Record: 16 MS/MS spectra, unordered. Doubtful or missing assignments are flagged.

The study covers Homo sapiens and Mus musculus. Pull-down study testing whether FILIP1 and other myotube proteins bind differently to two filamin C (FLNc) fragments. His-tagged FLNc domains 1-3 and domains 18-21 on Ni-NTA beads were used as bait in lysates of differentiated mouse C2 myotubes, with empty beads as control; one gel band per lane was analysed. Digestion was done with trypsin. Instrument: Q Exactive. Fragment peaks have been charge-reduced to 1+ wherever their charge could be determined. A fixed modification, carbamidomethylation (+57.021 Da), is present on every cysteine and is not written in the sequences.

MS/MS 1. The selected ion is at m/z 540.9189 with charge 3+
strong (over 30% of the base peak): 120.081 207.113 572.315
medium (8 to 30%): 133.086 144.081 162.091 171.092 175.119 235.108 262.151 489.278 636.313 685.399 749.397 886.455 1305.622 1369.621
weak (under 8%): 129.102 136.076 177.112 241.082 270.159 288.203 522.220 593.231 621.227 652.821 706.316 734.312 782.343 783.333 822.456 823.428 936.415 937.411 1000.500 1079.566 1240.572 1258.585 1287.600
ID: SFQEENHIM(ox)SNLR
ID confidence: 99%
Alternatives: n/a
Peak assignments: 120.081 = imm. F | 175.119 = y1 | 207.113 = a2 | 235.108 = b2 | 288.203 = y2 | 489.278 = y4 | 572.315 = y5-CH4SO | 636.313 = y5 | 685.399 = y6-CH4SO | 749.397 = y6 | 822.456 = y7-CH4SO | 886.455 = y7 | 1000.500 = y8 | 1240.572 = y10-H2O | 1258.585 = y10 | 1369.621 = y11-NH3

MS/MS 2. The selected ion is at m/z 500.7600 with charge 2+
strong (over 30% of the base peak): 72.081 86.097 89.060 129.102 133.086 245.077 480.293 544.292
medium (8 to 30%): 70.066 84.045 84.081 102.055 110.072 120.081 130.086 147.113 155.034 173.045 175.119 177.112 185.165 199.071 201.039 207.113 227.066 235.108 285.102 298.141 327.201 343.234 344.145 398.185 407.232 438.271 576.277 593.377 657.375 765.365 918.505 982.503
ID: EDVIHM(ox)LK
ID confidence: 99%
Alternatives: n/a
Peak assignments: 72.081 = imm. V | 84.045 = imm. E-H2O | 84.081 = imm. K-NH3 | 86.097 = imm. L/I | 102.055 = a1 | 110.072 = imm. H | 129.102 = y1-H2O | 130.086 = y1-NH3 | 147.113 = y1 | 227.066 = b2-H2O | 245.077 = b2 | 285.102 = internal-HM(ox) | 343.234 = y3-CH4SO | 344.145 = b3 | 398.185 = internal-IHM(ox) | 407.232 = y3 | 480.293 = y4-CH4SO | 544.292 = y4 | 576.277 = b5-H2O | 593.377 = y5-CH4SO | 657.375 = y5

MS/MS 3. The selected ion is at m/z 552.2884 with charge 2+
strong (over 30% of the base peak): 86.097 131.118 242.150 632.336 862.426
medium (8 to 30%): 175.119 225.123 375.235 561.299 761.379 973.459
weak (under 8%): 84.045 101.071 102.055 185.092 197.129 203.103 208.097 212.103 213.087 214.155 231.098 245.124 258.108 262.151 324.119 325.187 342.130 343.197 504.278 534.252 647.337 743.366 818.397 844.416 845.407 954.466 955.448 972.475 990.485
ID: LQTEAGELSR
ID confidence: 99%
Alternatives: n/a
Peak assignments: 84.045 = imm. E-H2O | 86.097 = imm. L/I | 101.071 = imm. Q | 102.055 = imm. E | 175.119 = y1 | 203.103 = internal-TE-CO | 213.087 = internal-TE-H2O | 214.155 = a2 | 225.123 = b2-NH3 | 231.098 = internal-TE | 242.150 = b2 | 245.124 = y2-NH3 | 258.108 = internal-EAG | 262.151 = y2 | 325.187 = b3-H2O | 343.197 = b3 | 375.235 = y3 | 504.278 = y4 | 561.299 = y5 | 632.336 = y6 | 743.366 = y7-H2O | 761.379 = y7 | 844.416 = y8-H2O | 845.407 = y8-NH3 | 862.426 = y8 | 972.475 = y9-H2O | 973.459 = y9-NH3 | 990.485 = y9

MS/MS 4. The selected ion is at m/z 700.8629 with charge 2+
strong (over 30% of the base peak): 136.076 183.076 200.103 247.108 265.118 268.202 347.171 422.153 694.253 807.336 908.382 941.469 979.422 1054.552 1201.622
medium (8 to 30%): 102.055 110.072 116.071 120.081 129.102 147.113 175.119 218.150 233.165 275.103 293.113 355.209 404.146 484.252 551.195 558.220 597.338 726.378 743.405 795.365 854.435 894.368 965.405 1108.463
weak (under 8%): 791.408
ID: AQFLSQELEHAK
ID confidence: 99%
Alternatives: n/a
Peak assignments: 102.055 = imm. E | 110.072 = imm. H | 120.081 = imm. F | 129.102 = y1-H2O | 147.113 = y1 | 183.076 = b2-NH3 | 200.103 = b2 | 218.150 = y2 | 347.171 = b3 | 355.209 = y3 | 484.252 = y4 | 597.338 = y5 | 726.378 = y6 | 854.435 = y7 | 941.469 = y8 | 1054.552 = y9 | 1201.622 = y10

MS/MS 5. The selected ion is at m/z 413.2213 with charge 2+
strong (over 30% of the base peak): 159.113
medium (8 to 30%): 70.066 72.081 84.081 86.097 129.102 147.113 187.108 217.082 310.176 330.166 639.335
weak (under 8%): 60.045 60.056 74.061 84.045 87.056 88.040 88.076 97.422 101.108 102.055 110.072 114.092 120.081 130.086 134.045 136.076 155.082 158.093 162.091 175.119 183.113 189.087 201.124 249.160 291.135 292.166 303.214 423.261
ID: SVSEIYK
ID confidence: 90%
Alternatives: n/a
Peak assignments: 60.045 = a1 | 72.081 = imm. V | 84.045 = imm. E-H2O | 84.081 = imm. K-NH3 | 86.097 = imm. L/I | 101.108 = imm. K | 102.055 = imm. E | 129.102 = y1-H2O | 130.086 = y1-NH3 | 136.076 = imm. Y | 147.113 = y1 | 159.113 = a2 | 187.108 = b2 | 189.087 = internal-SE-CO | 217.082 = internal-SE | 292.166 = y2-H2O | 310.176 = y2 | 330.166 = internal-SEI | 423.261 = y3 | 639.335 = y5

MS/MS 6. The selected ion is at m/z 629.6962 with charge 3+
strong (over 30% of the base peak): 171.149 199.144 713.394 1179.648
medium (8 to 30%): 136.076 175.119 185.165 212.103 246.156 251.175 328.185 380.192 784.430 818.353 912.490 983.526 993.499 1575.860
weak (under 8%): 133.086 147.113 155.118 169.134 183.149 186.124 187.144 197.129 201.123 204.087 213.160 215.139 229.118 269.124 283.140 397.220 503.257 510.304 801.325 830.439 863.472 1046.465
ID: VVLPNGKPVAQAPLQEAR
ID confidence: 99%
Alternatives: n/a
Peak assignments: 169.134 = internal-PV-CO | 171.149 = a2 | 175.119 = y1 | 185.165 = internal-VL-CO | 186.124 = internal-GK | 197.129 = internal-PV | 199.144 = b2 | 212.103 = internal-PN | 213.160 = internal-VL | 246.156 = y2 | 269.124 = internal-PNG | 397.220 = internal-PNGK | 503.257 = y4 | 713.394 = y6 | 784.430 = y7 | 912.490 = y8 | 983.526 = y9 | 1179.648 = y11 | 1575.860 = y15

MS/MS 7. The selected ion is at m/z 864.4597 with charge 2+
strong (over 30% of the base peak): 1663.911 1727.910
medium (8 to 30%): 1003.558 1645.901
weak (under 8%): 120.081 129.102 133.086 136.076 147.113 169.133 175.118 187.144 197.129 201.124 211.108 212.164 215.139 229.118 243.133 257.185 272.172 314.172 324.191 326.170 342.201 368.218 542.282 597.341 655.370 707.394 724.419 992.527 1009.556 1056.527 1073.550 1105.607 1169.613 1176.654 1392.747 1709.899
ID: EVLEALGEVM(ox)VNRPR
ID confidence: 90%
Alternatives: n/a
Peak assignments: 175.118 = y1 | 201.124 = a2 | 211.108 = b2-H2O | 229.118 = b2 | 272.172 = y2 | 324.191 = b3-H2O | 342.201 = b3 | 542.282 = b5 | 655.370 = b6 | 724.419 = y6-CH4SO | 1009.556 = y9-CH4SO | 1056.527 = y9-NH3 | 1073.550 = y9 | 1169.613 = y10-NH3 | 1392.747 = b13-CH4SO | 1727.910 = precursor

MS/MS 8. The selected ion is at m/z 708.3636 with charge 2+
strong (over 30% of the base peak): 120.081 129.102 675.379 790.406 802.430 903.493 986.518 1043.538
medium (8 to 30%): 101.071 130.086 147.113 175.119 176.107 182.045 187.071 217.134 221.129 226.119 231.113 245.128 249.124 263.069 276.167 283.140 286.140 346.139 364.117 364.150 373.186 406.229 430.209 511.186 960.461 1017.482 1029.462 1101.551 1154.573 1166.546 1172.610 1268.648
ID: FPQGPSPEGLSTAK
ID confidence: 99%
Alternatives: n/a
Peak assignments: 101.071 = imm. Q | 120.081 = imm. F | 129.102 = y1-H2O | 130.086 = y1-NH3 | 147.113 = y1 | 217.134 = a2 | 245.128 = b2 | 283.140 = internal-PQG | 373.186 = b3 | 406.229 = y4 | 430.209 = b4 | 802.430 = y8 | 986.518 = y10 | 1043.538 = y11 | 1154.573 = y12-NH3 | 1268.648 = y13

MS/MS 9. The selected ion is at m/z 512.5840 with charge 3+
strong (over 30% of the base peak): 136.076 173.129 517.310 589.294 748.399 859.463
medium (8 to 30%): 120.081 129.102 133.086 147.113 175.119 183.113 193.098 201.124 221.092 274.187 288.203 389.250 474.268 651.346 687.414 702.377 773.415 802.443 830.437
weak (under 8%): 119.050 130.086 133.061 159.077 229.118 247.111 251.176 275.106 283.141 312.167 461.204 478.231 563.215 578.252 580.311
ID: TVETM(ox)QGALDAEVR
ID confidence: 99%
Alternatives: n/a
Peak assignments: 173.129 = a2 | 175.119 = y1 | 183.113 = b2-H2O | 201.124 = b2 | 274.187 = y2 | 474.268 = y4 | 578.252 = b5 | 589.294 = y5 | 702.377 = y6 | 773.415 = y7 | 830.437 = y8

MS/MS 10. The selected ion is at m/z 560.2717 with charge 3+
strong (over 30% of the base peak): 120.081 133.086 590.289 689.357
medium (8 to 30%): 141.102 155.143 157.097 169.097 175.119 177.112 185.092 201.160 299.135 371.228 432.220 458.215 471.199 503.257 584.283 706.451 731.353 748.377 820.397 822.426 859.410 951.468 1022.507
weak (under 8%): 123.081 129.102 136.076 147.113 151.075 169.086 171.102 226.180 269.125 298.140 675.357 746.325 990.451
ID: IPGNW(ox)FQMVSAQER
ID confidence: 50%
Alternatives: IP(ox)GNWFQMVSAQER 45%
The site of the modification is ambiguous.
Peak assignments, assuming the first: 120.081 = imm. F | 175.119 = y1 | 269.125 = internal-PGN | 432.220 = y3 | 471.199 = internal-PGNW(ox) | 503.257 = y4 | 584.283 = b5 | 590.289 = y5 | 689.357 = y6 | 731.353 = b6 | 746.325 = internal-PGNW(ox)FQ | 820.397 = y7 | 859.410 = b7 | 990.451 = b8

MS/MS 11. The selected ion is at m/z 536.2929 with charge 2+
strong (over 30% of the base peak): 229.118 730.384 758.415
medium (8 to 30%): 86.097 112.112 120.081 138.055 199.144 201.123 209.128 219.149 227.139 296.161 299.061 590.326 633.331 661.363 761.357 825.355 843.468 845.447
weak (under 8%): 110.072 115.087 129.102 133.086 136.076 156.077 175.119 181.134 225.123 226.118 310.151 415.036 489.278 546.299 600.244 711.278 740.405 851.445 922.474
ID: VEIPSGQVSR
ID confidence: 99%
Alternatives: n/a
Peak assignments: 86.097 = imm. L/I | 175.119 = y1 | 201.123 = a2 | 229.118 = b2 | 489.278 = y4 | 546.299 = y5 | 633.331 = y6 | 730.384 = y7 | 843.468 = y8

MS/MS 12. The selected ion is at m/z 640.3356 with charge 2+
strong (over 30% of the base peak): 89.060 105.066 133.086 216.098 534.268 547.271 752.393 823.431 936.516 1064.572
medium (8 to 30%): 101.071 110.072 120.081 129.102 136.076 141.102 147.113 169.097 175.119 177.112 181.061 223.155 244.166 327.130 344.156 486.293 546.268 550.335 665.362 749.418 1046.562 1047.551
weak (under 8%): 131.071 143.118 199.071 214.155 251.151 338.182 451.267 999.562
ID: SQQLASDVLYR
ID confidence: 99%
Alternatives: n/a
Peak assignments: 101.071 = imm. Q | 136.076 = imm. Y | 175.119 = y1 | 199.071 = b2-NH3 | 216.098 = b2 | 327.130 = b3-NH3 | 338.182 = y2 | 344.156 = b3 | 451.267 = y3 | 550.335 = y4 | 665.362 = y5 | 752.393 = y6 | 823.431 = y7 | 936.516 = y8 | 1046.562 = y9-H2O | 1047.551 = y9-NH3 | 1064.572 = y9

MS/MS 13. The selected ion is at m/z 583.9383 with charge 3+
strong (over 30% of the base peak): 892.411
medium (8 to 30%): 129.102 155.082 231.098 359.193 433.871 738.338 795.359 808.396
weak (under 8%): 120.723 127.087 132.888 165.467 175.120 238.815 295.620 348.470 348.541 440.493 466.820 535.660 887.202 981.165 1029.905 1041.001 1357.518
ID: TEGAQGSQVPGSSSNSTR
ID confidence: 90%
Alternatives: n/a
Peak assignments: 127.087 = internal-PG-CO | 155.082 = internal-PG | 175.120 = y1 | 231.098 = b2 | 738.338 = y7 | 795.359 = y8 | 892.411 = y9

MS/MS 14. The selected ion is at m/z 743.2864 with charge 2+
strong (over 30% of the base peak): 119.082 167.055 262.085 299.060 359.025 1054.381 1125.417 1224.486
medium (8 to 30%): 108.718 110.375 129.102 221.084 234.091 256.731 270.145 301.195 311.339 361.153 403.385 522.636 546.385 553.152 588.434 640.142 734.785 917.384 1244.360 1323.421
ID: M(ox)GGAGGEGSDDDTSLT
ID confidence: 60%
Alternatives: n/a
Peak assignments: 234.091 = a3 | 262.085 = b3 | 734.785 = precursor-NH3(2+) | 1224.486 = y13

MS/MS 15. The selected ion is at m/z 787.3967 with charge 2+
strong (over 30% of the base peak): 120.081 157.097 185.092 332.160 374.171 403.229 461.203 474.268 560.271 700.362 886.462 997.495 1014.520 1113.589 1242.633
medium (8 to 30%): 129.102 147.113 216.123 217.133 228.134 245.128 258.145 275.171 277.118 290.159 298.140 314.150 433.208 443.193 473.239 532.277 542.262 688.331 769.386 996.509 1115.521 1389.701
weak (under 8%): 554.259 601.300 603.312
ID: SPFEVQVSPEAGAQK
ID confidence: 99%
Alternatives: n/a
Peak assignments: 120.081 = imm. F | 129.102 = y1-H2O | 147.113 = y1 | 157.097 = a2 | 185.092 = b2 | 217.133 = internal-PF-CO | 228.134 = internal-VQ | 245.128 = internal-PF | 258.145 = y2-NH3 | 275.171 = y2 | 277.118 = internal-FE | 298.140 = internal-PEA | 314.150 = b3-H2O | 332.160 = b3 | 374.171 = internal-PFE | 403.229 = y4 | 433.208 = a4 | 443.193 = b4-H2O | 461.203 = b4 | 473.239 = internal-PFEV | 474.268 = y5 | 532.277 = a5 | 542.262 = b5-H2O | 554.259 = internal-PEAGAQ | 560.271 = b5 | 601.300 = internal-PFEVQ | 603.312 = y6 | 688.331 = b6 | 700.362 = y7 | 769.386 = b7-H2O | 886.462 = y9 | 996.509 = y10-H2O | 997.495 = y10-NH3 | 1014.520 = y10 | 1113.589 = y11 | 1242.633 = y12 | 1389.701 = y13

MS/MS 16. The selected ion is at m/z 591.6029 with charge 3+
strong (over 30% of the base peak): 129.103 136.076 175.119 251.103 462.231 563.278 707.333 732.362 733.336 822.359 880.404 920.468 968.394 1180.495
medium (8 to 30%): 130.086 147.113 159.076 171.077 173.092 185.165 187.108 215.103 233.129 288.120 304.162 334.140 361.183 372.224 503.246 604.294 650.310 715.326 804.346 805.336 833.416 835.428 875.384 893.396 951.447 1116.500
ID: KSTADTEFADGSTTGER
ID confidence: 99%
Alternatives: n/a
Peak assignments: 159.076 = internal-TG | 173.092 = internal-TA | 175.119 = y1 | 288.120 = internal-TAD | 304.162 = y2 | 334.140 = internal-FAD | 361.183 = y3 | 462.231 = y4 | 503.246 = b5 | 563.278 = y5 | 604.294 = b6 | 650.310 = y6 | 707.333 = y7 | 715.326 = b7-H2O | 733.336 = b7 | 804.346 = y8-H2O | 805.336 = y8-NH3 | 822.359 = y8 | 875.384 = y9-H2O | 880.404 = b8 | 893.396 = y9 | 951.447 = b9